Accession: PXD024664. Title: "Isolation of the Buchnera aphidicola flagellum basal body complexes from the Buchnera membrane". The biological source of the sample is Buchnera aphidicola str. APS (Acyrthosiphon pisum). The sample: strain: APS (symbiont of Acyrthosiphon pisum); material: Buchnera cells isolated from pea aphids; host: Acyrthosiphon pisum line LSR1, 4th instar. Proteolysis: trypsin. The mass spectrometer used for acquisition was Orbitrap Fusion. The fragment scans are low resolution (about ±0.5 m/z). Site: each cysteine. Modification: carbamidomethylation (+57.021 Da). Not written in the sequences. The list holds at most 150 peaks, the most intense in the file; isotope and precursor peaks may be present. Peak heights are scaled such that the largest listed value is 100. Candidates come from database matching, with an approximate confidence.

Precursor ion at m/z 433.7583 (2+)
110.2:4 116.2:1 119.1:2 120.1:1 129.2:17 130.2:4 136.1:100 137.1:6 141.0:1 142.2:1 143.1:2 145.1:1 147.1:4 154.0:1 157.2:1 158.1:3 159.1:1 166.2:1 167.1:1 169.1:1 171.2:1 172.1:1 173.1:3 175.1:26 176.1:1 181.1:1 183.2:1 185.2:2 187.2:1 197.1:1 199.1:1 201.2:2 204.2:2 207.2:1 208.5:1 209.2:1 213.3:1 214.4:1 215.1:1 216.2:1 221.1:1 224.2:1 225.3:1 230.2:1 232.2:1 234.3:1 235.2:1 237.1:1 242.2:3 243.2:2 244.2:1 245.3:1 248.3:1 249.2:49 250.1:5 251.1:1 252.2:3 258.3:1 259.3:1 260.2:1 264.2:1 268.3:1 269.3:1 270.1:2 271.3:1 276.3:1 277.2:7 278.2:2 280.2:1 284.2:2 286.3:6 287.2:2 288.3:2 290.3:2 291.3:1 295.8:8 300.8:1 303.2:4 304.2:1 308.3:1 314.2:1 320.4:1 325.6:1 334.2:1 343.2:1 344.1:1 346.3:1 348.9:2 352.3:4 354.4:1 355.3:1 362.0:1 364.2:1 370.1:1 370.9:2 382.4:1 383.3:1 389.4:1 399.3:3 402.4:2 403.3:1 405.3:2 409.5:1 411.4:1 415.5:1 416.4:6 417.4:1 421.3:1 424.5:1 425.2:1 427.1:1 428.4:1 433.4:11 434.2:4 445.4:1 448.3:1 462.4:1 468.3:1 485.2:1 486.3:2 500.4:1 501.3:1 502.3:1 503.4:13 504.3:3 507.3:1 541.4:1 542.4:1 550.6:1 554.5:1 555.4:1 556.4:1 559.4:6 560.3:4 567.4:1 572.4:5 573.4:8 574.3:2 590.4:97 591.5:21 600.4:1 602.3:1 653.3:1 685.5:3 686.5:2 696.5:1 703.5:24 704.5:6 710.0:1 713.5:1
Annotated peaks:
175.1 y1 +R
303.2 y2 +K
416.4 y3 +L
503.4 y4 +S
252.2 y4++
590.4 y5 +S
295.8 y5++
703.5 y6 +L
352.3 y6++
277.2 b2 +YL
158.1 y1-NH3
286.3 y2-NH3
399.3 y3-NH3
486.3 y4-NH3
572.4 y5-H2O
573.4 y5-NH3
685.5 y6-H2O
249.2 a2
417.4 y3 isotope
504.3 y4 isotope
574.3 y5-NH3 isotope
591.5 y5 isotope
686.5 y6-H2O isotope
704.5 y6 isotope
Peptide matches:
1. YLSSLKR - 99%
Formula: C39H67N11O11; Theoretical neutral mass: 865.5022 Da; Precursor mass error: -0.1 ppm; Source protein: 6-phosphogluconate dehydrogenase, decarboxylating (gnd, P57208); Order taken from the database: none